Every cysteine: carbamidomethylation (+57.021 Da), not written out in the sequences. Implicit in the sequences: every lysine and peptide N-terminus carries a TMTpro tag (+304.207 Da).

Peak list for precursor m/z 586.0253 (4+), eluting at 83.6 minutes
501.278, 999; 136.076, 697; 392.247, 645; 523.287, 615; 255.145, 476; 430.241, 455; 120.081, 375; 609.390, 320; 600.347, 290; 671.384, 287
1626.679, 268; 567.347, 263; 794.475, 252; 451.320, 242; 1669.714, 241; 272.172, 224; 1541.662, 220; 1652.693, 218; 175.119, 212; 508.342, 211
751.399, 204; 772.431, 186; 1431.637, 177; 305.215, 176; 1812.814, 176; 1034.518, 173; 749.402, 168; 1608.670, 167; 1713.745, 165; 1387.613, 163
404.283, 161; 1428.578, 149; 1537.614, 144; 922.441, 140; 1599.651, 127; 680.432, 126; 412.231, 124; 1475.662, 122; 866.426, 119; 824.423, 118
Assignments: nothing assigned
Peptide: unknown
Measured neutral mass: 2340.072 Da

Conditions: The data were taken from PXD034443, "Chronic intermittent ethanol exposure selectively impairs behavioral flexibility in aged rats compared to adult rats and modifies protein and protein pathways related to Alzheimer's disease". Biological source: Rattus norvegicus. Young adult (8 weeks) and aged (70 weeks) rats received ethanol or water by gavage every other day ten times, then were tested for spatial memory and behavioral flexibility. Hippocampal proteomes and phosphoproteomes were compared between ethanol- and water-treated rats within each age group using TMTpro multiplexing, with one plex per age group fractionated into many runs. Experimental condition: material: hippocampus; time: aged (70 weeks old at start); tmt mix: ethanol gavage and water gavage rats; fraction: 4. enzyme=trypsin. The data come from Q Exactive HF.